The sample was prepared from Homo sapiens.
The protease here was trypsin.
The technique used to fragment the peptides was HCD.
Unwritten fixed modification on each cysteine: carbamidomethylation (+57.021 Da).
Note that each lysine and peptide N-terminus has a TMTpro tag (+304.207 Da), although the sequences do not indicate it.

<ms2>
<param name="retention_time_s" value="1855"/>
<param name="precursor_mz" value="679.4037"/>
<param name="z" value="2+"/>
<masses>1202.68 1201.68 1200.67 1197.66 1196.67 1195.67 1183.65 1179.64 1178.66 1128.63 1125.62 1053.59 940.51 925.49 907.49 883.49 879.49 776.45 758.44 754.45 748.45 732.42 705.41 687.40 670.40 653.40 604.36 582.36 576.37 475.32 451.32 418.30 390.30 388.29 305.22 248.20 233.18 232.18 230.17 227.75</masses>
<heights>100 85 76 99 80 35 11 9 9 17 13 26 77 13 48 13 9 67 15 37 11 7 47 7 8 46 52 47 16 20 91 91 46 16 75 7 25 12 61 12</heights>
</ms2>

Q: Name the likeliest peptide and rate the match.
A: IGETAMK (99%)

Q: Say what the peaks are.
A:
mz,ion
451.32,y1
582.36,y2
653.40,y3
754.45,y4
883.49,y5
940.51,y6
418.30,b1
475.32,b2
604.36,b3
705.41,b4
776.45,b5
907.49,b6
687.40,b4-H2O
758.44,b5-H2O
390.30,a1
576.37,a3
748.45,a5
879.49,a6
670.40,parent-H2O²⁺
305.22,cleaved tag

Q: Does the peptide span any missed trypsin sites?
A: No missed cleavages.

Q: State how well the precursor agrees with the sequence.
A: With a calculated m/z of 679.4039, the error comes to -0.3 ppm.

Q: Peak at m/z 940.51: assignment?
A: m/z 940.51 = y6; the last 6 residues (GETAMK), charge 1+.